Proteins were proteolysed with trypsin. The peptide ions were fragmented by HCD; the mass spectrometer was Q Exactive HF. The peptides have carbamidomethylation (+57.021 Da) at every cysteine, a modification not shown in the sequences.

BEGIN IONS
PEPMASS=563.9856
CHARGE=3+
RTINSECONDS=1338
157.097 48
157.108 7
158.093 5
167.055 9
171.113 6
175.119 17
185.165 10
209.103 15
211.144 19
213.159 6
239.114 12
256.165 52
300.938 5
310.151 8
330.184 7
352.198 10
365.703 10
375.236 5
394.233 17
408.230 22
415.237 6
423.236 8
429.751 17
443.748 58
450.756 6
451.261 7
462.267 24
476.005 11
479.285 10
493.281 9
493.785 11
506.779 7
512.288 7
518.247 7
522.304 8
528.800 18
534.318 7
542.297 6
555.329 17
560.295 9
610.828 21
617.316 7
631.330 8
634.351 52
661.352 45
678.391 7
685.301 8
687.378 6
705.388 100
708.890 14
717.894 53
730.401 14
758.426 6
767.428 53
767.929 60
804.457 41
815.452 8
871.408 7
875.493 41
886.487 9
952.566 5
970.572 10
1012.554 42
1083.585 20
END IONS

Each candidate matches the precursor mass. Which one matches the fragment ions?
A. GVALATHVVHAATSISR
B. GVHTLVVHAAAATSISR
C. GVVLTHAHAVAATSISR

Option C. Matched b and y fragment ions: 10 for A, 12 for B and 24 for C.

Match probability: 99%
Peak assignments:
m/z 157.097: b2
m/z 157.108: y1-H2O
m/z 158.093: y1-NH3
m/z 171.113: int AV
m/z 175.119: y1
m/z 185.165: int VL-CO
m/z 209.103: int HA
m/z 213.159: int VL
m/z 239.114: int TH
m/z 256.165: b3
m/z 310.151: int THA
m/z 352.198: int LTH
m/z 375.236: y3
m/z 408.230: b8++
m/z 423.236: int LTHA
m/z 443.748: b9++
m/z 462.267: y4
m/z 493.281: b10++
m/z 493.785: b10++ iso1
m/z 506.779: y10++
m/z 528.800: b11++
m/z 542.297: y11++
m/z 610.828: y12++
m/z 634.351: y6
m/z 661.352: y13++
m/z 678.391: b7
m/z 687.378: y7-H2O
m/z 705.388: y7
m/z 708.890: y14-H2O++
m/z 717.894: y14++
m/z 767.428: y15++
m/z 767.929: y15++ iso1
m/z 804.457: y8
m/z 815.452: b8
m/z 875.493: y9
m/z 886.487: b9
m/z 1012.554: y10
m/z 1083.585: y11